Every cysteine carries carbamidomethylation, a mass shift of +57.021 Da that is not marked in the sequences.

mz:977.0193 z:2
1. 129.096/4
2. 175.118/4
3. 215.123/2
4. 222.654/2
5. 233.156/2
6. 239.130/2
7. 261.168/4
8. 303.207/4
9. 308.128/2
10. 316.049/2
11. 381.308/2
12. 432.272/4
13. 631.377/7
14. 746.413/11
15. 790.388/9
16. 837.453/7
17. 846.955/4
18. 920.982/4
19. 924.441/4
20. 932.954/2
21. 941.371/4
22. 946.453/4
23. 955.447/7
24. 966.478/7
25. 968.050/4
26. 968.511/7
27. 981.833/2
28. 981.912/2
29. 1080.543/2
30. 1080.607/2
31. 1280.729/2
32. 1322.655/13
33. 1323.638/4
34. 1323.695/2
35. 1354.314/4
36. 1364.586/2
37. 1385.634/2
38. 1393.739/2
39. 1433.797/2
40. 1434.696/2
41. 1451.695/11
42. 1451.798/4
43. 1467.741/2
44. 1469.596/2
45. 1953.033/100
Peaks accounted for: 175.118 = y1, 837.453 = y6, 966.478 = y7, 1322.655 = y10, 1451.695 = y11, 790.388 = y12 2+, 846.955 = y13 2+, 631.377 = b5, 746.413 = b6, 1434.696 = y11-NH3, 968.511 = prec-NH3 2+, 1953.033 = prec
Peptide: LFLKEDQLEYLEEKR 99%
Bond coverage: 8 of 14 | Observed mass: 1952.024 Da

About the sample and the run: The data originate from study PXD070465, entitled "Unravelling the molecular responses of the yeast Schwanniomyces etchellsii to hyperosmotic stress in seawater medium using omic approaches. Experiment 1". Experimental condition: organism: Schwanniomyces etchellsii; strain: CECT 11406; material: yeast cells. Protease used: trypsin. The spectra were recorded on TripleTOF 6600+.